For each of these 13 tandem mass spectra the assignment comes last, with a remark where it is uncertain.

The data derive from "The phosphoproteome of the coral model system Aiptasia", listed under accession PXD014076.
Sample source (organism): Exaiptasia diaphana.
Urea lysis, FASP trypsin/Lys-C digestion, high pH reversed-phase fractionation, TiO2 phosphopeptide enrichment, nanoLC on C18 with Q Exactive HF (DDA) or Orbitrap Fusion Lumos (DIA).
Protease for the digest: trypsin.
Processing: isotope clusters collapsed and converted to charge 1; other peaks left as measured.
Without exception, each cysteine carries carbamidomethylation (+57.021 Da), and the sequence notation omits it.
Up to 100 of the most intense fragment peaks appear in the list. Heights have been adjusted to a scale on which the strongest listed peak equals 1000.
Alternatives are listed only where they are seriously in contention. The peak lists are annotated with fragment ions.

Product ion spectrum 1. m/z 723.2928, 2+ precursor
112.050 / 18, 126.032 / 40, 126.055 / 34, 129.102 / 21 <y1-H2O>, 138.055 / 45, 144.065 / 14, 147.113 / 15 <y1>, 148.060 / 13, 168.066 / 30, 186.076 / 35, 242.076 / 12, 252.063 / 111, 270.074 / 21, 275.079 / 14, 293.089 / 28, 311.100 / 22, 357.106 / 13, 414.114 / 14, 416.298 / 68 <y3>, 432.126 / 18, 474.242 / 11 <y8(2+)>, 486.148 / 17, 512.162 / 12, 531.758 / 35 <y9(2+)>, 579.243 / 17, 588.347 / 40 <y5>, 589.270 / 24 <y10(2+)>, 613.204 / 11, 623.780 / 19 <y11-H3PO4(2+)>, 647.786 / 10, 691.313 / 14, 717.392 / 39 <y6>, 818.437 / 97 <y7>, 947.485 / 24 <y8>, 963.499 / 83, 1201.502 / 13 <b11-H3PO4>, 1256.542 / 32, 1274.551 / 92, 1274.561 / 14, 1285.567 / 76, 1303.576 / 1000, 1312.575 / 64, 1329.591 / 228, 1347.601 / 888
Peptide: TS(+79.97)DDETEGDLRK (confidence 0.80); alternatively T(+79.97)SDDETEGDLRK (confidence 0.05)
Positional isomers that this scan does not fully resolve.

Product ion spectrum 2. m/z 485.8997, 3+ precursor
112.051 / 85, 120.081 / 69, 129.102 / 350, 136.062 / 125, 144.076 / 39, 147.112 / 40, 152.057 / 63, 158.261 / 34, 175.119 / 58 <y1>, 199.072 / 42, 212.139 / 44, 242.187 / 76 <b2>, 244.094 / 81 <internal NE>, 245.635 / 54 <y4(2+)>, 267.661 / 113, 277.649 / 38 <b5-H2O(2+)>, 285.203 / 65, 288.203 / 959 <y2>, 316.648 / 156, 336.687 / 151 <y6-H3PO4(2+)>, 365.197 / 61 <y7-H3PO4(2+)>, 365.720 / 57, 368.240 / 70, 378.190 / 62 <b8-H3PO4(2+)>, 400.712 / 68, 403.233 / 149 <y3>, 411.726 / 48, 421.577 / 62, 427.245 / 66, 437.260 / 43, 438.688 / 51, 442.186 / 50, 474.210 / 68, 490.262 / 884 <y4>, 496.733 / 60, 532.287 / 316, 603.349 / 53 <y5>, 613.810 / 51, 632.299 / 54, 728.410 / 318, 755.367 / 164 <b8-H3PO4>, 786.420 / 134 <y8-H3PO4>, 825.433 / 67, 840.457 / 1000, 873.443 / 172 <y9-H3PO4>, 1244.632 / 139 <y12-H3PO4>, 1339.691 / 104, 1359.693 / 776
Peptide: LKNESGGS(+79.97)LSDIR (confidence 0.95)

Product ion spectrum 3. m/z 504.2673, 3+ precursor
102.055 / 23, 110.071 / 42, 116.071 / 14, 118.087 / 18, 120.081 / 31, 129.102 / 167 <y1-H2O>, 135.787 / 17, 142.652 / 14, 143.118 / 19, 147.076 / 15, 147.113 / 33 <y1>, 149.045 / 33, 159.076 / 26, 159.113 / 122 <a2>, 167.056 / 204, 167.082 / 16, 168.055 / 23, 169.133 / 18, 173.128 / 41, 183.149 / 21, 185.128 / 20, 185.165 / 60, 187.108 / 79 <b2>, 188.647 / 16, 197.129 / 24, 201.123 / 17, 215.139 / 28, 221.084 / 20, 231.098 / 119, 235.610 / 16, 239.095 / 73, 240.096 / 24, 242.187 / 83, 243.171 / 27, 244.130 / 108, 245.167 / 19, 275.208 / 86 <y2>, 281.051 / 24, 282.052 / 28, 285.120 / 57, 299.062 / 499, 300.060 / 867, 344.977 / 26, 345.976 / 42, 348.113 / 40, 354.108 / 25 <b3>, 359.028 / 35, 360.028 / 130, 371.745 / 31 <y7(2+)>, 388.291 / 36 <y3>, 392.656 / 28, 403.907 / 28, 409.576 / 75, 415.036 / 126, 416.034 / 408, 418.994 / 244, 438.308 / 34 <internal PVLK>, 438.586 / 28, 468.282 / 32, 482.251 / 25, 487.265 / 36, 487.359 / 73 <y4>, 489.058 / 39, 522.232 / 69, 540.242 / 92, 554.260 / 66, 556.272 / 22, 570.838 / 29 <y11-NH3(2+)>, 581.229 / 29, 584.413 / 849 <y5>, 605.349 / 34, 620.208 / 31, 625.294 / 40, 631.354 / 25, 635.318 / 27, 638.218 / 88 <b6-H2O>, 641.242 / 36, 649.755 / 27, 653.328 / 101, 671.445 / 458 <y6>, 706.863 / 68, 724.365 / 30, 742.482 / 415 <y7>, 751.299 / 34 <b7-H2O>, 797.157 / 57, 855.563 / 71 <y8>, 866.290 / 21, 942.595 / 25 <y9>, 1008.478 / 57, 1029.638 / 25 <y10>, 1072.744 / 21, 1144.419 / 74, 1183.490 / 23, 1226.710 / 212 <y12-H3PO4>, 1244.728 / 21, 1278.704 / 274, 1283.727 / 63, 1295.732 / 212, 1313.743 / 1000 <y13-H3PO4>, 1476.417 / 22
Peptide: VSS(+79.97)QSSLASPVLKK (confidence 0.95)

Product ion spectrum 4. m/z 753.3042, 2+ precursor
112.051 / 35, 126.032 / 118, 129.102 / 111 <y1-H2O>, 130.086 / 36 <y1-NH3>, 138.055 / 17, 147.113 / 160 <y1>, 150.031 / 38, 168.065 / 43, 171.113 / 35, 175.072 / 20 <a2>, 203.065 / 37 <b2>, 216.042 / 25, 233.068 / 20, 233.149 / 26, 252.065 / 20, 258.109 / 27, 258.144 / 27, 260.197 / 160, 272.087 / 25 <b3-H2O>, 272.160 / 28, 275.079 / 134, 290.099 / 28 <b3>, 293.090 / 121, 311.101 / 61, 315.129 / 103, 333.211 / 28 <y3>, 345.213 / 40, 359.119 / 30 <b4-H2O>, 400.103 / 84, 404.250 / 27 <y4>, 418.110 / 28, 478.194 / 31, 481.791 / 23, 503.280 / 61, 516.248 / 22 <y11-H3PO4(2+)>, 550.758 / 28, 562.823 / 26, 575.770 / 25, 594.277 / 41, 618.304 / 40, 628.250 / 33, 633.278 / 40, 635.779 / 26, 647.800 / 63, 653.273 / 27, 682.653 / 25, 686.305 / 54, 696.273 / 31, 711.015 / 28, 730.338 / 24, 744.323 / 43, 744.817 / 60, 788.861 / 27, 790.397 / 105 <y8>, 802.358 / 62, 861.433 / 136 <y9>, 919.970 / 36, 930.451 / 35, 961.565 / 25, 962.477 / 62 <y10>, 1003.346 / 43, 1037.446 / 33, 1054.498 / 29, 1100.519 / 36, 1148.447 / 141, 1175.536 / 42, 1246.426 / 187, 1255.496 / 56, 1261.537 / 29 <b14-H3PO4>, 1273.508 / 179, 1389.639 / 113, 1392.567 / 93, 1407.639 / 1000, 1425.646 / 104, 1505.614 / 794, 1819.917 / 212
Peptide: SDSSS(+79.97)TAGDDVASVK (confidence 0.50); alternatively SDSS(+79.97)STAGDDVASVK (confidence 0.35)
Positional isomers that this scan does not fully resolve.

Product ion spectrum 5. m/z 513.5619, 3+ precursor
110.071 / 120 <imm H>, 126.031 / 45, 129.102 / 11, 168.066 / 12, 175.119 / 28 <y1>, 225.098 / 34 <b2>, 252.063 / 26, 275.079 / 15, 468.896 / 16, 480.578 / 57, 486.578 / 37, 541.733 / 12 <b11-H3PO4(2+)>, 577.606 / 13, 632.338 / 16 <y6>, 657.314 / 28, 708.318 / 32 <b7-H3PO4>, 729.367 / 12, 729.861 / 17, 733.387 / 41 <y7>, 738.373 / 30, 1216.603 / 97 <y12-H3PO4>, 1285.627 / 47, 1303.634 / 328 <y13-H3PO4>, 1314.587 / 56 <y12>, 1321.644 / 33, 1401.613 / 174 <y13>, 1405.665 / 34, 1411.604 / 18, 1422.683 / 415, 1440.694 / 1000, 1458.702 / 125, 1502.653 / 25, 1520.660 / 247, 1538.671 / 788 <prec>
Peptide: HSS(+79.97)NRGSTGSEIAR (confidence 0.55); alternatively HSSNRGS(+79.97)TGSEIAR (confidence 0.35)
Positional isomers that this scan does not fully resolve.

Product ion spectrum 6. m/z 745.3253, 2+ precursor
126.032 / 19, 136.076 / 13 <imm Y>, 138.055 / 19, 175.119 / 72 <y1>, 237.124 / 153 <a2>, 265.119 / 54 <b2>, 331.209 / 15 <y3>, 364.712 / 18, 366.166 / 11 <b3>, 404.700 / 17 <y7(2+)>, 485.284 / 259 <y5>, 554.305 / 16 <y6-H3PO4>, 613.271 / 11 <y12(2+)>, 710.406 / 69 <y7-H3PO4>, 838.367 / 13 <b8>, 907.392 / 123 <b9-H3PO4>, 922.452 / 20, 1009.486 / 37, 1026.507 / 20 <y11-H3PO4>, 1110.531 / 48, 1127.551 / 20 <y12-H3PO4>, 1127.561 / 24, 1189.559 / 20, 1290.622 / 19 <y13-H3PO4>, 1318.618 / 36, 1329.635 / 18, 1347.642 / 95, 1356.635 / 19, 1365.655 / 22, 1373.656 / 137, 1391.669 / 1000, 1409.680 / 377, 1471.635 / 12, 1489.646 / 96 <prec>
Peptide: TYTSGGDRS(+79.97)PGGVR (confidence 0.99)

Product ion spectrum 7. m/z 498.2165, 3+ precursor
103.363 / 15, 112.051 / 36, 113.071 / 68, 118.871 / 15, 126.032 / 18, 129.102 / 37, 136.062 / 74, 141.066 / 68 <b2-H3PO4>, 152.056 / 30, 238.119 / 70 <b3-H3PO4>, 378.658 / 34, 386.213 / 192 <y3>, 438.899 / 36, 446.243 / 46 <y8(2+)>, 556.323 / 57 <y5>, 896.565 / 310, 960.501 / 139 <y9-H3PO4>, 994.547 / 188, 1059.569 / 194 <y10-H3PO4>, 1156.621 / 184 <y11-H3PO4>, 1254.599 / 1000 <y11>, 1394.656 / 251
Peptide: S(+79.97)APVS(+79.97)PTHGLPNR (confidence 0.99)

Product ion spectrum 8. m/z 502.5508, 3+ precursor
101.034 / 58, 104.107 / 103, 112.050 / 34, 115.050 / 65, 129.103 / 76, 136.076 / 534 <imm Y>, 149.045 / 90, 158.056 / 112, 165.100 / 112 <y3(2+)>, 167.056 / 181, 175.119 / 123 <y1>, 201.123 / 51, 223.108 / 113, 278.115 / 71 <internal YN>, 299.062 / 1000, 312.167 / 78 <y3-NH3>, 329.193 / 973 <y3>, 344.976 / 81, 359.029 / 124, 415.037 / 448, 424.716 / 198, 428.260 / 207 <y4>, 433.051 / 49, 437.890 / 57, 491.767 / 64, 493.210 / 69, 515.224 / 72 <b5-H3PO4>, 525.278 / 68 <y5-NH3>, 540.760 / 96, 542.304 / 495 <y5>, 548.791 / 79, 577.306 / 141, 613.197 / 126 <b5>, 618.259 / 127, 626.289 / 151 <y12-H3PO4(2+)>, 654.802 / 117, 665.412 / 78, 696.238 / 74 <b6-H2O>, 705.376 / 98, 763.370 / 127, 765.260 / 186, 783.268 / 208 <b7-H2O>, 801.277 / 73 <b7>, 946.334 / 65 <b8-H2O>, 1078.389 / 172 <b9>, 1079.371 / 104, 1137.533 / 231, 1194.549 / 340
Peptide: RSS(+79.97)SDTSYNVPGR (confidence 0.40); alternatively RS(+79.97)SSDTSYNVPGR (confidence 0.35); alternatively RSSS(+79.97)DTSYNVPGR (confidence 0.20)
Positional isomers that this scan does not fully resolve.

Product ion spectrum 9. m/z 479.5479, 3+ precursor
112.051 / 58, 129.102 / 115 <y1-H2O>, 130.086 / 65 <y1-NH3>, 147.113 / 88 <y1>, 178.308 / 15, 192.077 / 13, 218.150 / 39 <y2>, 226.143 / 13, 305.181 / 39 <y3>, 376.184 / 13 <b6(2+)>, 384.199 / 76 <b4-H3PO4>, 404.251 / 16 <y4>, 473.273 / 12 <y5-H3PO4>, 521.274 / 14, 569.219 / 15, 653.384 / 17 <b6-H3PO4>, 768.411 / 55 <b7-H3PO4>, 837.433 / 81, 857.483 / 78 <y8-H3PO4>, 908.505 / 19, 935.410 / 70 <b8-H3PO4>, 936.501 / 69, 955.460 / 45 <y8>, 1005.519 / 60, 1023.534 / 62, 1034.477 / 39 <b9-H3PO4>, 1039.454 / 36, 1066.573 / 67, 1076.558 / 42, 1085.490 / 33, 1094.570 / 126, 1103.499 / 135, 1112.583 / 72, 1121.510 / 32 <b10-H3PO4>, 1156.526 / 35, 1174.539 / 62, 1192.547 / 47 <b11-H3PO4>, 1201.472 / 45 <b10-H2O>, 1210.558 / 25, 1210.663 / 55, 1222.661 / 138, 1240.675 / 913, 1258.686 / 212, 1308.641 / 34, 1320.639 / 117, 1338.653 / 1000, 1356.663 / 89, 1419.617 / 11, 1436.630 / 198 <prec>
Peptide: RASS(+79.97)LRDS(+79.97)VSAK (confidence 0.70); alternatively RAS(+79.97)SLRDS(+79.97)VSAK (confidence 0.25)
Positional isomers that this scan does not fully resolve.

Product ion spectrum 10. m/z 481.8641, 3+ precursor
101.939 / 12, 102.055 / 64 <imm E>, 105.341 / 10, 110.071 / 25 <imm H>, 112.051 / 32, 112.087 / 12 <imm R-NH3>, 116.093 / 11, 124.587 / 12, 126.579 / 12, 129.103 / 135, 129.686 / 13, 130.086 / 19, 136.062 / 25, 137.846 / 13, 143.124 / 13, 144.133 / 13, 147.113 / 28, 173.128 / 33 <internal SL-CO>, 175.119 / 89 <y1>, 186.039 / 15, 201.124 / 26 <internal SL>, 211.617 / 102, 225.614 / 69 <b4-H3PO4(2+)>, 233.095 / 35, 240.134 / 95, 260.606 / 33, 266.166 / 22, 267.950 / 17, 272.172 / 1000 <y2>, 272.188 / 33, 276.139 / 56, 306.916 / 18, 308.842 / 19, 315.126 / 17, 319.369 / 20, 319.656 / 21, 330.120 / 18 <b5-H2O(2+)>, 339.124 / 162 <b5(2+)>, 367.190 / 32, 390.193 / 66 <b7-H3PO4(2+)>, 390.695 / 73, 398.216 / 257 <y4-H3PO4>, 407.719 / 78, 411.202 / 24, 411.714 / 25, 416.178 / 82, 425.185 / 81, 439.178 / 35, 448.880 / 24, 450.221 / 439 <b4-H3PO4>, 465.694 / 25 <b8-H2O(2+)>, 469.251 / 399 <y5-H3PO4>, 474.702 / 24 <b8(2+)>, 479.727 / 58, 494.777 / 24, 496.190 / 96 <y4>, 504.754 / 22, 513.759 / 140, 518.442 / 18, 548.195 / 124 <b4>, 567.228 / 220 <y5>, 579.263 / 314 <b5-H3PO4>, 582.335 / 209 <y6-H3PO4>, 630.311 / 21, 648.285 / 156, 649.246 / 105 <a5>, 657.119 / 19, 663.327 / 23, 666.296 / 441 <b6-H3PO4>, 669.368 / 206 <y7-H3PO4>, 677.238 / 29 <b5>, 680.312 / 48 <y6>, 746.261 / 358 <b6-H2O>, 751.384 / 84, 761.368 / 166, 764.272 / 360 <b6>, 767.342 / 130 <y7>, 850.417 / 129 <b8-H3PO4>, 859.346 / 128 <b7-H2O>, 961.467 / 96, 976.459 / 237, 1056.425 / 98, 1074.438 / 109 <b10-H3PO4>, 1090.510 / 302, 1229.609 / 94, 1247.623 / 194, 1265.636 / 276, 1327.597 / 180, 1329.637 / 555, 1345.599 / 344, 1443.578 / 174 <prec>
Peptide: SRS(+79.97)HESLAGS(+79.97)PR (confidence 0.85); alternatively S(+79.97)RSHESLAGS(+79.97)PR (confidence 0.15)
Positional isomers that this scan does not fully resolve.

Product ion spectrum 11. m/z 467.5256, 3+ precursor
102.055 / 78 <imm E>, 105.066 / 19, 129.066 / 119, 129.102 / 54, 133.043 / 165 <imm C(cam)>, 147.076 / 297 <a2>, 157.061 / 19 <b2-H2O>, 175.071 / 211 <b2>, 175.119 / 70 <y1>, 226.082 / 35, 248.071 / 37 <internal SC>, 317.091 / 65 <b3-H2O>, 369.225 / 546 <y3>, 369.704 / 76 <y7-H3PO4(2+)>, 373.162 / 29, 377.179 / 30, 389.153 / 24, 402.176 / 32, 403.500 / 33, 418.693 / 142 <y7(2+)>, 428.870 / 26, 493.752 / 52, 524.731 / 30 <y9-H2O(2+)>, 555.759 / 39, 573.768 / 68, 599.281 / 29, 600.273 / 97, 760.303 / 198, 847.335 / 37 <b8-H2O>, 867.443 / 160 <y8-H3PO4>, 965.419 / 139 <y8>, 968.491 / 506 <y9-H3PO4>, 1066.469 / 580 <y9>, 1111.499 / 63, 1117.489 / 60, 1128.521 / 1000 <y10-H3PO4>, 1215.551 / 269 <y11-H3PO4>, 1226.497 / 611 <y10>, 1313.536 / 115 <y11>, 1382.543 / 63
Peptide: SSCTESRGS(+79.97)PPR (confidence 0.75); alternatively SSCTES(+79.97)RGSPPR (confidence 0.25)
Positional isomers that this scan does not fully resolve.

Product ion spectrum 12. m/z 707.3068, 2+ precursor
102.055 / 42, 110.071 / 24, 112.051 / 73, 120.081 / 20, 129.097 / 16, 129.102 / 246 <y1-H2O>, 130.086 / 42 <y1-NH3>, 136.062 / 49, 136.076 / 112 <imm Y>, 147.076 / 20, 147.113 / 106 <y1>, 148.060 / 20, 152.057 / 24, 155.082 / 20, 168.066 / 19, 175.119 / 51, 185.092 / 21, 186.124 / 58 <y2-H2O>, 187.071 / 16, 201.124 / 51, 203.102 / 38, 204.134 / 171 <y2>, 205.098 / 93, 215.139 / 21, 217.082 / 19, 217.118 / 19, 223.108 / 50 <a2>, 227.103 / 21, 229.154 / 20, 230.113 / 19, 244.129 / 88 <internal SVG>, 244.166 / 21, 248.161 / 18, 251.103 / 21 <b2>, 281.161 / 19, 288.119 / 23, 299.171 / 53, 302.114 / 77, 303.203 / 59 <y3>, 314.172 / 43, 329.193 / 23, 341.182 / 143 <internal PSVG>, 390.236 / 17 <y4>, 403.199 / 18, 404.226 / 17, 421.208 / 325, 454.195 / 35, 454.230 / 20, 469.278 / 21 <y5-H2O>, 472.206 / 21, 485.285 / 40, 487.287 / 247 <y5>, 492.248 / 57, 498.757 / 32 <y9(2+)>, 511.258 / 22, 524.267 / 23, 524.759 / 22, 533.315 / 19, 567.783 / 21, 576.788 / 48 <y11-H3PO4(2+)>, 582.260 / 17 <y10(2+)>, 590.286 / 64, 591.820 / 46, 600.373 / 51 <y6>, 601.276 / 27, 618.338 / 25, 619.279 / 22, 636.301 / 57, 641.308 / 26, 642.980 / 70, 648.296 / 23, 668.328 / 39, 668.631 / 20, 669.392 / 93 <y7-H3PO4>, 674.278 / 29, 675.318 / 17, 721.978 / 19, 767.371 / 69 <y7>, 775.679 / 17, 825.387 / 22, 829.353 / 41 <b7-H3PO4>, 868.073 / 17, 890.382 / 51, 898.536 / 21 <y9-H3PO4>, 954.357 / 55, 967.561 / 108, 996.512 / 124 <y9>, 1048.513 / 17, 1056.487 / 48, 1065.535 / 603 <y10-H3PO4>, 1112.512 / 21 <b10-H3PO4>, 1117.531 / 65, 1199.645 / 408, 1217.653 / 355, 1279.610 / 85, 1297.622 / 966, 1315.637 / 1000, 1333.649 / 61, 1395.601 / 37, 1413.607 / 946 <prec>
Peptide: YSS(+79.97)TKS(+79.97)LPSVGK (confidence 0.98)

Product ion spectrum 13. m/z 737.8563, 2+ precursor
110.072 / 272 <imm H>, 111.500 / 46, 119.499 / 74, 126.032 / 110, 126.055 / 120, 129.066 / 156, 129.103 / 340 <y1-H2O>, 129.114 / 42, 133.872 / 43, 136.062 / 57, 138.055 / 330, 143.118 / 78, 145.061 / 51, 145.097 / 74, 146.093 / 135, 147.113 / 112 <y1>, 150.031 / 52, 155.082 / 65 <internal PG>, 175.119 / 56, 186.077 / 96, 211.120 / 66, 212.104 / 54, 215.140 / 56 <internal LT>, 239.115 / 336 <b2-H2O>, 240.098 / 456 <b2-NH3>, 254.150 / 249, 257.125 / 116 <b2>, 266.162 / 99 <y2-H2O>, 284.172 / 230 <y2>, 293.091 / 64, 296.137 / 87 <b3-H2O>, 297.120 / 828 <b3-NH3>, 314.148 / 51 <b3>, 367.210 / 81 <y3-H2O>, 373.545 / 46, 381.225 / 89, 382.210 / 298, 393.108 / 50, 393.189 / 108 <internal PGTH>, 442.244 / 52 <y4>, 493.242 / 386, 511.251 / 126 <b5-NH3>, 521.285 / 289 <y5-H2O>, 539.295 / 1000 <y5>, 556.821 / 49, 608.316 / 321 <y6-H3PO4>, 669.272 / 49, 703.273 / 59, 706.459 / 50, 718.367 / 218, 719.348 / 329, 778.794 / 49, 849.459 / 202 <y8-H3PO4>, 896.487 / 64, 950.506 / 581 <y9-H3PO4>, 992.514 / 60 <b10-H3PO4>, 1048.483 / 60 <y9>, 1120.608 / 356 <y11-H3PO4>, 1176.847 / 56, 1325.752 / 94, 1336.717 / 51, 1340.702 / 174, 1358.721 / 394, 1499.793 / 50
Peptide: QQGLTIQS(+79.97)PGTHK (confidence 0.99)